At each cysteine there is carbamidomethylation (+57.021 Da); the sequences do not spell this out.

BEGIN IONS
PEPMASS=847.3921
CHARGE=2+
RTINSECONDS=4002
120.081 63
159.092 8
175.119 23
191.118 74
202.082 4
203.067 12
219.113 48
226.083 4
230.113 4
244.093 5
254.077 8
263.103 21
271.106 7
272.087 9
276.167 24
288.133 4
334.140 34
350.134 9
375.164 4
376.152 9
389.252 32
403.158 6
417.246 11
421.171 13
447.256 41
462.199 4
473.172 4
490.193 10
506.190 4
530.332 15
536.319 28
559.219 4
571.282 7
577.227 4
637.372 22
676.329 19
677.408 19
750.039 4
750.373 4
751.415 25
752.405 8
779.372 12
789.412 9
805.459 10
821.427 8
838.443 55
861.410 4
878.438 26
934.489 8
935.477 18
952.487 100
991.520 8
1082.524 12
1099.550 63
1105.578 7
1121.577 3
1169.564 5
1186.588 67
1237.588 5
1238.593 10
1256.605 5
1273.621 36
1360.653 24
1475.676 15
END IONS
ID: AFN(+0.98)SSSFNSNTFLTR, very high, 99%
PTMs: deamidation on N3
Mass error: -2.8 ppm
Explained intensity: 71%
Organism: Homo sapiens
Measured neutral mass: 1692.770 Da
Peak annotations:
immonium F: 120.081
y1: 175.119
a2: 191.118
NS internal: 202.082
N(+0.98)S internal: 203.067
b2: 219.113
FN(+0.98) internal: 263.103
y2: 276.167
b3: 334.140
FN(+0.98)S internal: 350.134
y3: 389.252
b4-H2O: 403.158
b4: 421.171
b5-H2O: 490.193
y4: 536.319
b6-H2O: 577.227
y5: 637.372
y6: 751.415
y7: 838.443
y8: 952.487
y9-NH3: 1082.524
y9: 1099.550
y10-NH3: 1169.564
y10: 1186.588
y11: 1273.621
y12: 1360.653
y13: 1475.676

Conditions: The sample material stems from Homo sapiens. Proteolysis: trypsin. Tandem mass spectra were obtained by HCD.